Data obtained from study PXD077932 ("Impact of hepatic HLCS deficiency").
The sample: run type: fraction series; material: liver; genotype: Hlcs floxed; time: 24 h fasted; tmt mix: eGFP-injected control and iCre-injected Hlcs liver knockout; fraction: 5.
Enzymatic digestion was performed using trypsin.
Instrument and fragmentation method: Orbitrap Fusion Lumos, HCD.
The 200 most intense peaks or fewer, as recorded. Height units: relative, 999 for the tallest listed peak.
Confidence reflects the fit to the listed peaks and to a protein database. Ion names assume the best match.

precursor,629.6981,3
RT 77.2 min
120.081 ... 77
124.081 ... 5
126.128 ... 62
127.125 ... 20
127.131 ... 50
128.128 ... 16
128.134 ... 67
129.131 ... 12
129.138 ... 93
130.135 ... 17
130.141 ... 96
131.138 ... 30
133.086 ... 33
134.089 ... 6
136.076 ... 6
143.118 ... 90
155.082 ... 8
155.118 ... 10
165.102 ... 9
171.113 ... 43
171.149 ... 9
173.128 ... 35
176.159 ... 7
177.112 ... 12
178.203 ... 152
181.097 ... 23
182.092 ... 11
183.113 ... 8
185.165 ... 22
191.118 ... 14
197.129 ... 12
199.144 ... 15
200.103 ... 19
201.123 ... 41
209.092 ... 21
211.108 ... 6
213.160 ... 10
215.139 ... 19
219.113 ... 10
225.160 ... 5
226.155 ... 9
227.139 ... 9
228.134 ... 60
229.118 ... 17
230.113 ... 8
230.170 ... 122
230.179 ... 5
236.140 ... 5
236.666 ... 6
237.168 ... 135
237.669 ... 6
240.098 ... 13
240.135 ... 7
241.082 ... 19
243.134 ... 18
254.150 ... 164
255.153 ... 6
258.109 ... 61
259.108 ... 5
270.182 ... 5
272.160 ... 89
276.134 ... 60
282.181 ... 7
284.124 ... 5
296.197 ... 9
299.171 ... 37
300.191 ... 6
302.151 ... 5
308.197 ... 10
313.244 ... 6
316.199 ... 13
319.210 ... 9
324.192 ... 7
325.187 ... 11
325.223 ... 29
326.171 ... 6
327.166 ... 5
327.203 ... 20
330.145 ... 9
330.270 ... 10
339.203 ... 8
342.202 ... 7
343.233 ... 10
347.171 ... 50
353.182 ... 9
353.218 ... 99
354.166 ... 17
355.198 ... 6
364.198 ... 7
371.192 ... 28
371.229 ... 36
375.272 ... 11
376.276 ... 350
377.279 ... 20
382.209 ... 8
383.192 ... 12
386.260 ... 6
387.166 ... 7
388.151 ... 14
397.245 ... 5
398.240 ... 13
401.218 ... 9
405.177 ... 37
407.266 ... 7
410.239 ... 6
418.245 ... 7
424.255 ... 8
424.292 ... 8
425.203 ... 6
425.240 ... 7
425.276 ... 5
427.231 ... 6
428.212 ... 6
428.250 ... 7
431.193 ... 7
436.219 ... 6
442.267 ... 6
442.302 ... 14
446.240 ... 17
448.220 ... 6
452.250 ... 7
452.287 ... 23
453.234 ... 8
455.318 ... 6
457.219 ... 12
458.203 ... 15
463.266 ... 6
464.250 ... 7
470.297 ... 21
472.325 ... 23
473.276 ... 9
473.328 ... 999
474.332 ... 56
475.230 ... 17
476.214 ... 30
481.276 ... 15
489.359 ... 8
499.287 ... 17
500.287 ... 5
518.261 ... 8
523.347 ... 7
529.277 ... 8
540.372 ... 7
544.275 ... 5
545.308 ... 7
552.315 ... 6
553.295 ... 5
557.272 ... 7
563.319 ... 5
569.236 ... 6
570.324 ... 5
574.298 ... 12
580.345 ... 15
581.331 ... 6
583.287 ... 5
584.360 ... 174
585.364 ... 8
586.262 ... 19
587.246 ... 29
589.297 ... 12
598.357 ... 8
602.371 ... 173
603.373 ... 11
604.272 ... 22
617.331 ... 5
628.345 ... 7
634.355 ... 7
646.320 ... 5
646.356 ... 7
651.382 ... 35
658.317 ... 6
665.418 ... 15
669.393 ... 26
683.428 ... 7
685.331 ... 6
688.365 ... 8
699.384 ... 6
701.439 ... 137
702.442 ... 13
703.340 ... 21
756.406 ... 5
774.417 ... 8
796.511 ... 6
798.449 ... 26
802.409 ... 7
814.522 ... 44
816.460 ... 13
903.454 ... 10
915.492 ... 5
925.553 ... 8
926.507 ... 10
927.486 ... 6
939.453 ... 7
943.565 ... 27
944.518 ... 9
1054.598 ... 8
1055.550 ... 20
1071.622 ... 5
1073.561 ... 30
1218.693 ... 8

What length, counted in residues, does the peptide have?
It has 15 residues.

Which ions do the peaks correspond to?
473.33 -> y2 | 376.28 -> y1 | 584.36 -> y3-H2O | 602.37 -> y3 | 254.15 -> b3-H2O | 701.44 -> y4 | 237.17 -> y2++ | 230.17 -> intact tag | 353.22 -> b4-H2O | 130.14 -> reporter | 129.14 -> reporter | 143.12 -> a2 | 272.16 -> b3 | 120.08 -> imm. F | 128.13 -> reporter | 126.13 -> reporter | 258.11 -> internal QE | 228.13 -> internal VQ | 276.13 -> internal FQ | 474.33 -> y2 13C | 347.17 -> internal QAF | 127.13 -> reporter | 814.52 -> y5 | 171.11 -> b2 | 201.12 -> internal TV | 405.18 -> internal FQE | 299.17 -> internal VQA | 371.23 -> b4 | 651.38 -> b7-H2O | 173.13 -> internal TV-CO | 1073.56 -> b10 | 131.14 -> reporter | 476.21 -> internal AFQE | 371.19 -> internal QEL | 943.57 -> y6 | 798.45 -> b8-H2O | 669.39 -> b7 | 452.29 -> b5-H2O | 185.17 -> internal LV-CO | 470.30 -> b5 | 377.28 -> y1 13C | 127.13 -> reporter | 1055.55 -> b10-H2O | 327.20 -> internal VVQ | 200.10 -> internal QA | 215.14 -> internal LT | 243.13 -> internal EL | 130.14 -> reporter | 229.12 -> internal VE | 475.23 -> internal QAFQ | 446.24 -> internal VQAF | 128.13 -> reporter | 199.14 -> internal VV | 580.35 -> b6-H2O | 191.12 -> internal AF-CO | 442.30 -> a5 | 816.46 -> b8 | 702.44 -> y4 13C | 398.24 -> internal VVQA | 240.10 -> internal QE-H2O | 197.13 -> internal LT-H2O | 129.13 -> reporter | 603.37 -> y3 13C | 926.51 -> b9-H2O | 343.23 -> a4 | 219.11 -> internal AF | 213.16 -> internal LV | 944.52 -> b9 | 353.18 -> internal QEL-H2O | 171.15 -> internal VV-CO | 585.36 -> y3-H2O 13C | 230.11 -> internal QE-CO | 598.36 -> b6 | 1218.69 -> y8 | 518.26 -> internal FQEL | 183.11 -> internal TV-H2O | 1054.60 -> y7-NH3 | 925.55 -> y6-H2O | 428.25 -> internal TVVQ | 282.18 -> internal TVV-H2O | 324.19 -> internal ELV-H2O | 387.17 -> internal FQE-H2O | 342.20 -> internal ELV | 683.43 -> y4-H2O | 326.17 -> internal VEP | 455.32 -> y2-H2O | 255.15 -> b3-H2O 13C | 211.11 -> internal VE-H2O | 927.49 -> b9-NH3 | 237.67 -> y2++ 13C | 796.51 -> y5-H2O | 300.19 -> internal TVV | 581.33 -> b6-NH3 | 1071.62 -> y7

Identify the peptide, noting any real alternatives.
GLTVVQAFQELVEPK(tmt) - confident, 99%

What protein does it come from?
Farnesyl pyrophosphate synthase (Fdps, Q920E5), residues 61 to 75.

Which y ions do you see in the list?
y1, y2, y3, y4, y5, y6, y7 and y8.